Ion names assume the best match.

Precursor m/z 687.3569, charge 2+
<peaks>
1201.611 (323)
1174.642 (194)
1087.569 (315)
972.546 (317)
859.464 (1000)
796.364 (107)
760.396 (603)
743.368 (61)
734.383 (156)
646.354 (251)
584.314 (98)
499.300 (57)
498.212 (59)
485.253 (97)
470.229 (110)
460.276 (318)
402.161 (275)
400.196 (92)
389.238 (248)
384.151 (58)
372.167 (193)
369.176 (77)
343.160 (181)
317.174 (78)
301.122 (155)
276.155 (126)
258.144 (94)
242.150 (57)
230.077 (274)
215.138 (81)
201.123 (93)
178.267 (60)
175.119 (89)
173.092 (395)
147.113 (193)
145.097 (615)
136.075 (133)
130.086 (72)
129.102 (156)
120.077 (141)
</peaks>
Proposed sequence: none found

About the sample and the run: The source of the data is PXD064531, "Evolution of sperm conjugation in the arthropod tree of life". Sample conditions: organism: Lepyronia quadrangularis; material: spermatostyles (pooled from several males); extract: SDS-PAGE gel slice, in-gel tryptic digest; fraction: gel slice 3. Digest: trypsin. Data were collected on Orbitrap Fusion Lumos.